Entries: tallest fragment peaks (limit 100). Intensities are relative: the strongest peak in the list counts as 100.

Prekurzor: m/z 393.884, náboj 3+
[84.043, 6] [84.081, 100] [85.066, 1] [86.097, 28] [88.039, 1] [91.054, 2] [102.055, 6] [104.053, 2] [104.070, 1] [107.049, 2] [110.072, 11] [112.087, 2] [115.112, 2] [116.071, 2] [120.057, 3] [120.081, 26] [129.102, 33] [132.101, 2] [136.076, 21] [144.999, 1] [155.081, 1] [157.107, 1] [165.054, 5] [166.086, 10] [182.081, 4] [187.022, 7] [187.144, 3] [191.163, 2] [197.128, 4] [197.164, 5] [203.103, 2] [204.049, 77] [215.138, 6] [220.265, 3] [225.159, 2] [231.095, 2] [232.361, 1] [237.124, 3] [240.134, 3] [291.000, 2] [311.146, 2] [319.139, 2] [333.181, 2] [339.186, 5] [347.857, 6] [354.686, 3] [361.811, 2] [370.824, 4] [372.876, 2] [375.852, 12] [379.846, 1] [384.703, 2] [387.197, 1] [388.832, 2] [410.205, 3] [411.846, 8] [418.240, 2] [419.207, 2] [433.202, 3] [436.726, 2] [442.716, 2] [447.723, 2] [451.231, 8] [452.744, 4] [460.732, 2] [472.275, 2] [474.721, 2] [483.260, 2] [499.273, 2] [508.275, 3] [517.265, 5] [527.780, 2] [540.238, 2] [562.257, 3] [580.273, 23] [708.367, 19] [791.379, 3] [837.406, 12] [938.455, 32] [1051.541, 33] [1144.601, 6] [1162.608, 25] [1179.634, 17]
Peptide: KLTEKEREF 0.99
Intensity explained: 51%
Bonds covered: 7 of 8
Organism: Homo sapiens
Neutral mass: 1178.630 Da
Residues whose order the peaks leave open: R7-E8
What each peak is: 166.09 (y1), 451.23 (y3), 580.27 (y4), 708.37 (y5), 354.69 (y5++), 837.41 (y6), 419.21 (y6++), 938.46 (y7), 1051.54 (y8), 472.28 (b4), 562.26 (y4-H2O), 410.21 (y6-H2O++), 517.27 (y8-H2O++), 225.16 (b2-NH3), 499.27 (b8-NH3++), 1179.63 (precursor), 84.04 (Imm-E-H2O), 84.08 (Imm-K-NH3), 86.10 (Imm-L/I), 102.06 (Imm-E), 112.09 (Imm-R-NH3), 120.08 (Imm-F)

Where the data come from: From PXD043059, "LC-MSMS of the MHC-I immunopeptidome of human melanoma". The sample was prepared from Homo sapiens. Conditions of this sample: extract: MHC class I immunoprecipitated peptides. Peptides analyzed as is, no protease digest. Run on orbitrap.